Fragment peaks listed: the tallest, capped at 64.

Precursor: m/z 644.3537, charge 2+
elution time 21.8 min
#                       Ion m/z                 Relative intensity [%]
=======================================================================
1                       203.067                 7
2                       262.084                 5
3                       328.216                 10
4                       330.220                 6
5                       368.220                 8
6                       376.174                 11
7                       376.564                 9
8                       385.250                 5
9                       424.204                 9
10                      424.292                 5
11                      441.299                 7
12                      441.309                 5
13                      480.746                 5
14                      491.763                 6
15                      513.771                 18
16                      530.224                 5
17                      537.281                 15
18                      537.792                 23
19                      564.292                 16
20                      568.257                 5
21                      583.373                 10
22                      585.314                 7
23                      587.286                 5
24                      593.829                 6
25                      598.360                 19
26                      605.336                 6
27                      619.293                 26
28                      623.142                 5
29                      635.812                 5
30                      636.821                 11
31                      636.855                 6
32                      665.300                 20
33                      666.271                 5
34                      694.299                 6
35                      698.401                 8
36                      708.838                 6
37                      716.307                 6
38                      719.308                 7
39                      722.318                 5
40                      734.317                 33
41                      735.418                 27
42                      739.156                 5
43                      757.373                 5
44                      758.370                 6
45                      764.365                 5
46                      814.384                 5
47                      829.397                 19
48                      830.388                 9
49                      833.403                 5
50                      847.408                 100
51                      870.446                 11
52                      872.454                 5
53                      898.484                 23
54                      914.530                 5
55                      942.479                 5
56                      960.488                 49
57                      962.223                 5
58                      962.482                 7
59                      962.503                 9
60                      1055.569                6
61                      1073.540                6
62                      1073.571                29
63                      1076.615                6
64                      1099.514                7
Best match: TIIILDKDGDGK
How sure: 50%
Alternatives: TILILDKDGDGK [50%]
Observed mass: 1286.693 Da
Marked peaks (best match):
y4 376.174
y6 619.293
y7 734.317
y8 847.408
y8++ 424.204
y9 960.488
y9++ 480.746
y10 1073.571
y10++ 537.281
y11++ 593.829
b3 328.216
b4 441.309
y7-H2O 716.307
y8-H2O 829.397
y8-NH3 830.388
y9-H2O 942.479
y10-H2O 1055.569
y11-NH3++ 585.314

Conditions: The sample: organism: Macaca fascicularis; material: sperm. Cleaved with trypsin. The mass spectrometer used for acquisition was timsTOF Pro.